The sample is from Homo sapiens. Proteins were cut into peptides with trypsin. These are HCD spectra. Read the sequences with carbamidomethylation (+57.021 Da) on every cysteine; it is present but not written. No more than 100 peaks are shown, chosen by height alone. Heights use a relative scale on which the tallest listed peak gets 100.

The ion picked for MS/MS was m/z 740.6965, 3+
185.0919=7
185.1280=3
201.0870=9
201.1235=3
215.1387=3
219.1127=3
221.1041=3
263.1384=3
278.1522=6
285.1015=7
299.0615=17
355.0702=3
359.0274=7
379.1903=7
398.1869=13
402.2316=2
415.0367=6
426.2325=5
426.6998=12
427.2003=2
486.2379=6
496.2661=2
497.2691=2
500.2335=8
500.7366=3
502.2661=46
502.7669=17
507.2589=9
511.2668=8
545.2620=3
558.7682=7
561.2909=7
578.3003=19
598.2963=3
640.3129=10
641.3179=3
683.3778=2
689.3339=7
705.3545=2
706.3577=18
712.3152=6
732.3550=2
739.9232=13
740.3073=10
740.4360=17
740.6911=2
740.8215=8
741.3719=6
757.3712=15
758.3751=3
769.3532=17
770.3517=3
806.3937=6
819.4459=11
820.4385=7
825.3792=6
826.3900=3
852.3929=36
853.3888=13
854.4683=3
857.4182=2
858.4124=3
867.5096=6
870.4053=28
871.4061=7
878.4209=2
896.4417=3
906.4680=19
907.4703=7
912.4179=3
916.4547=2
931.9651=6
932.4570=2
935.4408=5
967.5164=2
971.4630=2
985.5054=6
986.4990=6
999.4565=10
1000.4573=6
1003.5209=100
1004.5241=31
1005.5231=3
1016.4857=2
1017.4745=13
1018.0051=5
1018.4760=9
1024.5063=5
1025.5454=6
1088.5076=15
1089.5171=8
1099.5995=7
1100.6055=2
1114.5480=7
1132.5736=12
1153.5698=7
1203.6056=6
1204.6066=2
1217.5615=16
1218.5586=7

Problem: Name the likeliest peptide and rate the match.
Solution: M(+15.99)HILEETFAEPSLQATQMK
Confidence: very high, 99%

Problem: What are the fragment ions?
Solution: internal-PS 185.0919 | internal-AE 201.0870 | internal-SL 201.1235 | internal-FA 219.1127 | b2-CH4SO 221.1041 | y2 278.1522 | b2 285.1015 | b3 398.1869 | internal-PSLQ 426.2325 | b7-H2O++ 426.6998 | b7-H2O++ 13C 427.2003 | internal-PSLQA 497.2691 | b8-H2O++ 500.2335 | b8-H2O++ 13C 500.7366 | y9++ 502.2661 | y9++ 13C 502.7669 | y4 507.2589 | b4 511.2668 | y5 578.3003 | b5 640.3129 | b5 13C 641.3179 | y6-NH3 689.3339 | b6-CH4SO 705.3545 | y6 706.3577 | precursor+++ 740.6911 | b6 769.3532 | b6 13C 770.3517 | y7 819.4459 | b7-H2O 852.3929 | b7-H2O 13C 853.3888 | b15++ 857.4182 | b7 870.4053 | b7 13C 871.4061 | y8 906.4680 | y8 13C 907.4703 | y9-H2O 985.5054 | y9-NH3 986.4990 | b8-H2O 999.4565 | b8-H2O 13C 1000.4573 | y9 1003.5209 | y9 13C 1004.5241 | y9 13C2 1005.5231 | b8 1017.4745 | b8 13C 1018.4760 | b9-CH4SO 1024.5063 | b9 1088.5076 | b9 13C 1089.5171 | y10-H2O 1114.5480 | y10 1132.5736 | y11 1203.6056 | y11 13C 1204.6066 | b10 1217.5615 | b10 13C 1218.5586